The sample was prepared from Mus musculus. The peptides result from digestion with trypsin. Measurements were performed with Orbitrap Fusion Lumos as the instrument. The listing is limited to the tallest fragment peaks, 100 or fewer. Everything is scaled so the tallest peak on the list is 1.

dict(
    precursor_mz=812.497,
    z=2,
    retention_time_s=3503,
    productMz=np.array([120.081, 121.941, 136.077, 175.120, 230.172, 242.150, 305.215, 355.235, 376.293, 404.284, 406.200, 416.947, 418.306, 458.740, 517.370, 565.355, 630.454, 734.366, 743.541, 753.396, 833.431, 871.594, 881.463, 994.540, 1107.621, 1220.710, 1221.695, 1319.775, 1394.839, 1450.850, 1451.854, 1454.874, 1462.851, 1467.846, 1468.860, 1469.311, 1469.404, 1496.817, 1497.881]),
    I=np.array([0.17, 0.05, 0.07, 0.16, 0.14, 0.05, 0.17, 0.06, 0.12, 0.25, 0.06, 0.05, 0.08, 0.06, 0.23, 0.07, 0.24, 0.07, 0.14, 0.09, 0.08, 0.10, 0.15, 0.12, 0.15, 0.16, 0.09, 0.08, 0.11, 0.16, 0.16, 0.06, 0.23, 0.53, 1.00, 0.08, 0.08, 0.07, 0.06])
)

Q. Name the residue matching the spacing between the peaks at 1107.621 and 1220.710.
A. Measured gap 113.089 versus residue mass 113.084: a match to leucine or isoleucine (L/I).

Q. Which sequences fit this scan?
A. (+304.21)-VLLLQFVTGSSR (confidence 99%)

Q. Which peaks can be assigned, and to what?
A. 120.081 imm. F | 175.120 y1 | 305.215 intact tag | 355.235 int LLQ | 376.293 a1 | 404.284 b1 | 406.200 y4 | 517.370 b2 | 630.454 b3 | 743.541 b4 | 753.396 y7 | 871.594 b5 | 881.463 y8 | 994.540 y9 | 1107.621 y10 | 1220.710 y11

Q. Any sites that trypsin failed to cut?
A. None.

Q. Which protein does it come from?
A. E3 ubiquitin-protein ligase HACE1 (Hace1, Q3U0D9), residues 829 to 840.

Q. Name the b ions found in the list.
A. b1, b2, b3, b4 and b5.

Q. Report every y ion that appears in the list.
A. y1, y4, y7, y8, y9, y10 and y11.